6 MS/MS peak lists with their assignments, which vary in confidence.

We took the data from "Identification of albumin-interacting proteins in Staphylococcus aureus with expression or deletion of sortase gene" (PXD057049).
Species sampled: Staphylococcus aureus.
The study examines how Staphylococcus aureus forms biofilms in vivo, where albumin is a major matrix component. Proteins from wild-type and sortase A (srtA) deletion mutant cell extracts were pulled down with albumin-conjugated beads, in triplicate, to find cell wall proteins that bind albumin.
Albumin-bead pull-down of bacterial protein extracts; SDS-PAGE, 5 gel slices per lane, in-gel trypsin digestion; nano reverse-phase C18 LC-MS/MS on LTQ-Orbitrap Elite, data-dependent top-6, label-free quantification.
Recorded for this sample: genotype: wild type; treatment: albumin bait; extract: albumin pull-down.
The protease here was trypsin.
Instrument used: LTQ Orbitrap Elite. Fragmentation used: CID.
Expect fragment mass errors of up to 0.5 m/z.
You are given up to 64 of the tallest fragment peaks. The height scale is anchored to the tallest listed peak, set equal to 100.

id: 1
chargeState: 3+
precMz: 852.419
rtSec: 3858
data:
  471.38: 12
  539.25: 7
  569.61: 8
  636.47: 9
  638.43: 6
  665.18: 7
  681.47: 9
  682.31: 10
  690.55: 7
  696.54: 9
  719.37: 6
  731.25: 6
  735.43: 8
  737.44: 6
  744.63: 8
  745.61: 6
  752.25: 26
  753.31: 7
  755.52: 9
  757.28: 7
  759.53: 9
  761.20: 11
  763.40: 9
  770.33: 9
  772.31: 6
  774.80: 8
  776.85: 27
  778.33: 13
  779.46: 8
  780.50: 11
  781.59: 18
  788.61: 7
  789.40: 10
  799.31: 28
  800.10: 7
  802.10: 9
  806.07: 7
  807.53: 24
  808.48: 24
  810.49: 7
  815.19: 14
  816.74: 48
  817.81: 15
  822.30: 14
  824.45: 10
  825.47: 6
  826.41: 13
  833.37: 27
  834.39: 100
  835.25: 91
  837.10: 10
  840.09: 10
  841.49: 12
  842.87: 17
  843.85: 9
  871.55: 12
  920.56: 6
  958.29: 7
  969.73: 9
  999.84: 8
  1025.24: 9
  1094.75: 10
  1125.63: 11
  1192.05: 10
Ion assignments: no assignments
Ranking: no peptide assigned

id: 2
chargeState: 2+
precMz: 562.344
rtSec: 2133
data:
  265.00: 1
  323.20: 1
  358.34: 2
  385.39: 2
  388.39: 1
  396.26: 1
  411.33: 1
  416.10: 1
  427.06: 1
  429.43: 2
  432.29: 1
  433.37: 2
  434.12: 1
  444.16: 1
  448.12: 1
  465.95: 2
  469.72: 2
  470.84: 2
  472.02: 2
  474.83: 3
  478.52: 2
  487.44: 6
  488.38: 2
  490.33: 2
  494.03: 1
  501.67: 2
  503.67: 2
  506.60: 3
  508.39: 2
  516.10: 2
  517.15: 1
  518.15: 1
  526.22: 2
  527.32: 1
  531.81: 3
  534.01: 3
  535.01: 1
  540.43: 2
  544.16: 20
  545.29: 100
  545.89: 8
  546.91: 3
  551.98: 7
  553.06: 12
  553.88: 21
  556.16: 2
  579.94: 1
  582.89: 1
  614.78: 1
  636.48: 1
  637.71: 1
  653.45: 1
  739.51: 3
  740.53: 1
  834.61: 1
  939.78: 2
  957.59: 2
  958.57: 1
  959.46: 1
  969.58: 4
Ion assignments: no assignments
Ranking: no reliable match

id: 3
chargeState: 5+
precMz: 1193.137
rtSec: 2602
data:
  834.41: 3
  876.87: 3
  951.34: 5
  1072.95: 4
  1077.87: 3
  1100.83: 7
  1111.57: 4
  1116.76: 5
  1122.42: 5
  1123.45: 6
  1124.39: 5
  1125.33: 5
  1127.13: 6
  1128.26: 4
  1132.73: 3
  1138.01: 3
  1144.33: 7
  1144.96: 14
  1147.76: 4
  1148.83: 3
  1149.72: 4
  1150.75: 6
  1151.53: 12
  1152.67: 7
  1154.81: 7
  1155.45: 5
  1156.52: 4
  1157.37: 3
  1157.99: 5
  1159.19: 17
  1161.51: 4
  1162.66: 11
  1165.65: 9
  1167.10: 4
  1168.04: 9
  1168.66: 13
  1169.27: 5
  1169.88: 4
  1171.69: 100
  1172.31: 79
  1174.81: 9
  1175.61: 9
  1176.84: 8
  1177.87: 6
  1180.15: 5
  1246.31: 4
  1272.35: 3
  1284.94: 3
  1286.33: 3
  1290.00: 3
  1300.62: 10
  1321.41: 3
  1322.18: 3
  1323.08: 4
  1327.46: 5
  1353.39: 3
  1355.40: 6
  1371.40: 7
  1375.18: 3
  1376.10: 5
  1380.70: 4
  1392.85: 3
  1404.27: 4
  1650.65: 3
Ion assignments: no assignments
Ranking: not identified

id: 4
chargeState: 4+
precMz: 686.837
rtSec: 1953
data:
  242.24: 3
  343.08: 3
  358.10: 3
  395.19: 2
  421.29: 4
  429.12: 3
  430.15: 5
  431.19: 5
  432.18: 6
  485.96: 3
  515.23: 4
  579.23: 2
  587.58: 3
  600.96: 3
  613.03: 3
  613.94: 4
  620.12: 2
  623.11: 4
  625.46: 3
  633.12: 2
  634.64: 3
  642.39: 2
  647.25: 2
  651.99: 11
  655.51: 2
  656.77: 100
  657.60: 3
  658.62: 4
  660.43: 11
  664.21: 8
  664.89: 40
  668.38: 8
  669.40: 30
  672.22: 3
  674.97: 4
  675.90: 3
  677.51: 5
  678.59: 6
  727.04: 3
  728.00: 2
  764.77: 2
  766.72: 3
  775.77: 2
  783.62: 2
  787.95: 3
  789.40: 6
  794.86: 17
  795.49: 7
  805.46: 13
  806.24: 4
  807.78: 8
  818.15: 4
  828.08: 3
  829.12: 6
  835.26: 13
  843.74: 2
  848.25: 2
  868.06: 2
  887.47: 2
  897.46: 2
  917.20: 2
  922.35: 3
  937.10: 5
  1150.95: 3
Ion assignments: no assignments
Ranking: unknown

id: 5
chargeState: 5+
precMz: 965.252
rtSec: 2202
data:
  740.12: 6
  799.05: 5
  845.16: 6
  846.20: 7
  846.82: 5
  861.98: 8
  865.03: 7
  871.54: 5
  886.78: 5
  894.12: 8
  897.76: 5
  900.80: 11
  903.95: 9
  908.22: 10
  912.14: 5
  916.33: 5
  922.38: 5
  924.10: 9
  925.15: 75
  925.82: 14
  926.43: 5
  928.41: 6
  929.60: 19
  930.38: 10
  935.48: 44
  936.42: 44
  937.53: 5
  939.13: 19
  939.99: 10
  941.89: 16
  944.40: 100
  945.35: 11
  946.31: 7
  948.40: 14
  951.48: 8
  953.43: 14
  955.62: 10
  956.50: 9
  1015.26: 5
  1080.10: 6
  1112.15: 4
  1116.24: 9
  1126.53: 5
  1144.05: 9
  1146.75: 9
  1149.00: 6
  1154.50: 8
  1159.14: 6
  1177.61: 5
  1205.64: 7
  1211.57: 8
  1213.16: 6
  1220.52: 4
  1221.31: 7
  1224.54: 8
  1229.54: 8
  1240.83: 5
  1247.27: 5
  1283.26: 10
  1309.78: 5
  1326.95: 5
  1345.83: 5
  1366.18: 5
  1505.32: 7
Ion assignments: no assignments
Ranking: unidentified

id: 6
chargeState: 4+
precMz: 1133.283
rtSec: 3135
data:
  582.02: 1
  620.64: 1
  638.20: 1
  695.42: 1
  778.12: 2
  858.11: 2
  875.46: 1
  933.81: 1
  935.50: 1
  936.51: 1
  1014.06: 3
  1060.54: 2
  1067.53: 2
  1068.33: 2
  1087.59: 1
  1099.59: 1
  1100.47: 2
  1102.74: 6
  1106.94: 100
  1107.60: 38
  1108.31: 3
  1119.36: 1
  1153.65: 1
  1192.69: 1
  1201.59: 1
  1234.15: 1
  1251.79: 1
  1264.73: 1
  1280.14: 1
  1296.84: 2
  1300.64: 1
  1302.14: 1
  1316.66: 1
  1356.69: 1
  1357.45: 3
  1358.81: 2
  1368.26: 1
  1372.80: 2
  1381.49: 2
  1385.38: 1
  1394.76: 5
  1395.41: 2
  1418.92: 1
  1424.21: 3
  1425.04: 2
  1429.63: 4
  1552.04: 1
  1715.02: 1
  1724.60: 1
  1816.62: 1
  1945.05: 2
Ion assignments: no assignments
Ranking: unassigned